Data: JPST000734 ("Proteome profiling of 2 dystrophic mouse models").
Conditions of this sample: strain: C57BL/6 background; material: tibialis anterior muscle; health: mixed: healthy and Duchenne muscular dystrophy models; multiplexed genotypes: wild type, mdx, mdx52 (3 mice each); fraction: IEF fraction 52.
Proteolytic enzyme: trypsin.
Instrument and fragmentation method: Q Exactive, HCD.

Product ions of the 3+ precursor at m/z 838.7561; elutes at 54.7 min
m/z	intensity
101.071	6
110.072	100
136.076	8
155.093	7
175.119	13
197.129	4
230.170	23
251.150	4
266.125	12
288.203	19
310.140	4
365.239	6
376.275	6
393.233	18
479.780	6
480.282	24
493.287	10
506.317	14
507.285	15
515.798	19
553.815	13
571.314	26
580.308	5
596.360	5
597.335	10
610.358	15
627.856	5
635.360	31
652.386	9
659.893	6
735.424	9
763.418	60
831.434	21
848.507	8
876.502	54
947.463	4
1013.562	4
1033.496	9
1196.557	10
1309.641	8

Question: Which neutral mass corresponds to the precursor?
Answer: Neutral mass = 3 × (m/z − 1.00728) = 2513.246 Da.

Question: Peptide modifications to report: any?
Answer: Yes. To report: a TMT 6/10/11-plex tag on the N-terminus and oxidation on M15.

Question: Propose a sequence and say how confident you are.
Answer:
  (tmt)-YLEQLHQLYSDSFPM(ox)ELR (confidence 99%)

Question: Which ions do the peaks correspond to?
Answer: 110.07 Imm-H, 763.42 b4+, 876.50 b5+, 635.36 b3+, 571.31 b7++, 230.17 tag ion, 831.43 y7-CH4SO+, 288.20 y2+, 393.23 b1+, 507.29 b6++, 506.32 b2+, 175.12 y1+, 266.13 internal HQ, 597.34 y5-CH4SO+, 1196.56 y10-CH4SO+, 1033.50 y9-CH4SO+, 735.42 a4+, 848.51 a5+, 1309.64 y11-CH4SO+, 136.08 Imm-Y, 101.07 Imm-Q, 365.24 a1+, 627.86 b8++, 251.15 internal LH, 1013.56 b6+

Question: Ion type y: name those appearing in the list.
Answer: y1 and y2.

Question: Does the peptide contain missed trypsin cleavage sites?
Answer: Missed cleavages: none.